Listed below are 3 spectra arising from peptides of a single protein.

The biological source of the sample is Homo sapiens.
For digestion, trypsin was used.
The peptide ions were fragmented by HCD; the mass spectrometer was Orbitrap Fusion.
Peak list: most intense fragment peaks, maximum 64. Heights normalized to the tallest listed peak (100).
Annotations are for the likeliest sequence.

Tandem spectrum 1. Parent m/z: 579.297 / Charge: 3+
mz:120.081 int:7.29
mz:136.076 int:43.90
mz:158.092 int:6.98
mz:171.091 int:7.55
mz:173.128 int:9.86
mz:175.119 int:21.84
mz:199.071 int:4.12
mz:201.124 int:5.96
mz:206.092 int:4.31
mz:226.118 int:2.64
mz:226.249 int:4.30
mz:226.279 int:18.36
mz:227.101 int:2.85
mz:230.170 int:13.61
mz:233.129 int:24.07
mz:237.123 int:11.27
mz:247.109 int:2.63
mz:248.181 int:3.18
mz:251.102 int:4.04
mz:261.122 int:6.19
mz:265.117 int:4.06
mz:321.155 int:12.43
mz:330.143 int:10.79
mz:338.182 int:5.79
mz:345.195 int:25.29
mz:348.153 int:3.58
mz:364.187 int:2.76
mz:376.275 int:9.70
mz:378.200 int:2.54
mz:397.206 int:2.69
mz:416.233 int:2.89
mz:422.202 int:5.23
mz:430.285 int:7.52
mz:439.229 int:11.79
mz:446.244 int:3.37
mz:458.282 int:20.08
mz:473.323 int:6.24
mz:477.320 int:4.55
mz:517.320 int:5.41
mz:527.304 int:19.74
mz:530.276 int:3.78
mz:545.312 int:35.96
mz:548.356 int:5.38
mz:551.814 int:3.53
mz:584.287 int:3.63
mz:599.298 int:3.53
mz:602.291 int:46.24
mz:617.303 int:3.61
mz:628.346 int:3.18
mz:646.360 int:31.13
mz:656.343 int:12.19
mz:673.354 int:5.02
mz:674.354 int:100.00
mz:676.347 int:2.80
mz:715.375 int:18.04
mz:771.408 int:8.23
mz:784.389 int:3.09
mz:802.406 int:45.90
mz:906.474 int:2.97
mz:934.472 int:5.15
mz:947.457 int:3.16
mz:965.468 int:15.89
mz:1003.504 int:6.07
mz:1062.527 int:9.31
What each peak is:
- 175.12: y(1)+
- 338.18: y(2)+
- 439.23: y(3)+
- 602.29: y(4)+
- 715.38: y(5)+
- 802.41: y(6)+
- 965.47: y(7)+
- 1062.53: y(8)+
- 345.20: b(1)+
- 458.28: b(2)+
- 545.31: b(3)+
- 674.35: b(4)+
- 771.41: b(5)+
- 934.47: b(6)+
- 158.09: y(1)-NH3+
- 321.16: y(2)-NH3+
- 422.20: y(3)-NH3+
- 584.29: y(4)-H2O+
- 784.39: y(6)-H2O+
- 947.46: y(7)-H2O+
- 527.30: b(3)-H2O+
- 656.34: b(4)-H2O+
- 430.29: a(2)+
- 517.32: a(3)+
- 646.36: a(4)+
- 906.47: a(6)+
- 173.13: LS-CO internal
- 201.12: LS internal
- 227.10: EP internal
- 233.13: PY-CO internal
- 237.12: YT-CO internal
- 247.11: YT-H2O internal
- 251.10: YS internal
- 261.12: PY internal
- 265.12: YT internal
- 330.14: PYS-H2O internal
- 348.15: PYS internal
- 364.19: YSI internal
- 378.20: IYT internal
- 136.08: imm(Y)
- 230.17: tag ion
Call: [TMT6plex]-DLSEPYSIYTYR
Assignment confidence: confident

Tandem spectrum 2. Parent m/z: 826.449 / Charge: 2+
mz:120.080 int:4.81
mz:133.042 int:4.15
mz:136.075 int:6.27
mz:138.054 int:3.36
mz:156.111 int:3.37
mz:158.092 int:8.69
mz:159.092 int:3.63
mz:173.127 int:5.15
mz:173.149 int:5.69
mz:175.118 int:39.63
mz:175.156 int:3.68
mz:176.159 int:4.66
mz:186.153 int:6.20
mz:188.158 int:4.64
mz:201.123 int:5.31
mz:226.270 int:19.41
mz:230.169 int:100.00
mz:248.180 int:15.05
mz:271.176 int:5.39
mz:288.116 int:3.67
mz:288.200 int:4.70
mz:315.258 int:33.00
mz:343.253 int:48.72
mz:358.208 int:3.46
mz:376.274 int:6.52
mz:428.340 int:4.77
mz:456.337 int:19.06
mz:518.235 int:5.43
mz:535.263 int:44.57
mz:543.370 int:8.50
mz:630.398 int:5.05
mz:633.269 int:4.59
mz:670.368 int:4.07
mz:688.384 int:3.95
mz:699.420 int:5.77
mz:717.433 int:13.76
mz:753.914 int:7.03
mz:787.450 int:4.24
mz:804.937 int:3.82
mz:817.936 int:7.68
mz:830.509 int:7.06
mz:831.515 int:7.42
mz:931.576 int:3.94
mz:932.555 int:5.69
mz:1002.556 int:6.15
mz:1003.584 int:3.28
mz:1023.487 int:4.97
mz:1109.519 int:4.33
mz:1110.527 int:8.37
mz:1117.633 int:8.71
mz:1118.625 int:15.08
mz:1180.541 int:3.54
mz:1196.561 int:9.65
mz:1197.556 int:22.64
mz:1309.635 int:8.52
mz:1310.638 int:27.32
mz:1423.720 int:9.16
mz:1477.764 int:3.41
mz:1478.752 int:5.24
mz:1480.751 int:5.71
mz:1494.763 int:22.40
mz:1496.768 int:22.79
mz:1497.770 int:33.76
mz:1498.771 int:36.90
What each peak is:
- 175.12: y(1)+
- 288.20: y(2)+
- 535.26: y(4)+
- 1109.52: y(10)+
- 1196.56: y(11)+
- 1309.64: y(12)+
- 343.25: b(1)+
- 456.34: b(2)+
- 543.37: b(3)+
- 630.40: b(4)+
- 717.43: b(5)+
- 830.51: b(6)+
- 931.58: b(7)+
- 1117.63: b(9)+
- 1477.76: b(12)+
- 158.09: y(1)-NH3+
- 271.18: y(2)-NH3+
- 358.21: y(3)-NH3+
- 518.24: y(4)-NH3+
- 633.27: y(5)-NH3+
- 699.42: b(5)-H2O+
- 315.26: a(1)+
- 428.34: a(2)+
- 817.94: precursor-NH3++
- 288.12: TAD internal
- 133.04: imm(C(cam))
- 230.17: tag ion
- 831.52: b(6)+ isotope
Call: [TMT6plex]-LLSSSLTADC[Carbamidomethyl]SLR
Assignment confidence: confident

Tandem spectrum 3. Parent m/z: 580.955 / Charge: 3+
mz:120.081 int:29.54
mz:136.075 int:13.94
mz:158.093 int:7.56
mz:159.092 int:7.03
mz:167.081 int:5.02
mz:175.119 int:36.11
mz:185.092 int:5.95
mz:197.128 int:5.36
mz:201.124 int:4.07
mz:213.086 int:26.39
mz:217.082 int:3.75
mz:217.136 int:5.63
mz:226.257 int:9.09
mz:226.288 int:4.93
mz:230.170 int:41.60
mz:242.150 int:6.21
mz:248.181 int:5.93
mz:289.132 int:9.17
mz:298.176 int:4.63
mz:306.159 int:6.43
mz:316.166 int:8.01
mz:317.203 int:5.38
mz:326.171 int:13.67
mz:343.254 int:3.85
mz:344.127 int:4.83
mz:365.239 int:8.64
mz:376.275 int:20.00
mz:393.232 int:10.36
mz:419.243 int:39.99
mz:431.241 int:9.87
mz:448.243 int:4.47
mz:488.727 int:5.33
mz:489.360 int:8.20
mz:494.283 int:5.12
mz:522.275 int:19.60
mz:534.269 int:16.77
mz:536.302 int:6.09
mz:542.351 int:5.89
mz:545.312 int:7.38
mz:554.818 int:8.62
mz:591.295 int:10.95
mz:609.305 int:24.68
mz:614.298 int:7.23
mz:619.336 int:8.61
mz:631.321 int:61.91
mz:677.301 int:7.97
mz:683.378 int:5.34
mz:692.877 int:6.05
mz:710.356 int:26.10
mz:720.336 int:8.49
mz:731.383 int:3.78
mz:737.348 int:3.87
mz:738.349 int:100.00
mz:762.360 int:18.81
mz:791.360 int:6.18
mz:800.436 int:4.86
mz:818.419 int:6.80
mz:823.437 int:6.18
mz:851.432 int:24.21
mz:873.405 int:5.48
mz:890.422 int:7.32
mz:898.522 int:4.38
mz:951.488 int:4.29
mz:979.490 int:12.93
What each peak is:
- 175.12: y(1)+
- 306.16: y(2)+
- 419.24: y(3)+
- 534.27: y(4)+
- 631.32: y(5)+
- 316.17: y(5)++
- 762.36: y(6)+
- 890.42: y(7)+
- 393.23: b(1)+
- 522.28: b(2)+
- 609.31: b(3)+
- 738.35: b(4)+
- 851.43: b(5)+
- 979.49: b(6)+
- 158.09: y(1)-NH3+
- 289.13: y(2)-NH3+
- 614.30: y(5)-NH3+
- 591.30: b(3)-H2O+
- 720.34: b(4)-H2O+
- 365.24: a(1)+
- 494.28: a(2)+
- 710.36: a(4)+
- 823.44: a(5)+
- 185.09: PD-CO internal
- 213.09: PD internal
- 217.08: ES internal
- 242.15: LQ internal
- 326.17: PDI internal
- 344.13: MPD internal
- 136.08: imm(Y)
- 230.17: tag ion
Call: [TMT6plex]-YESELQMPDIMR
Assignment confidence: confident

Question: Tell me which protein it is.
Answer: N-alpha-acetyltransferase 30 (NAA30, Q147X3).

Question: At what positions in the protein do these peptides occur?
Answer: LLSSSLTADCSLR (186-198), YESELQMPDIMR (218-229), DLSEPYSIYTYR (234-245).

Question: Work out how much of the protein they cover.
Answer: 37 of 362 residues (10%).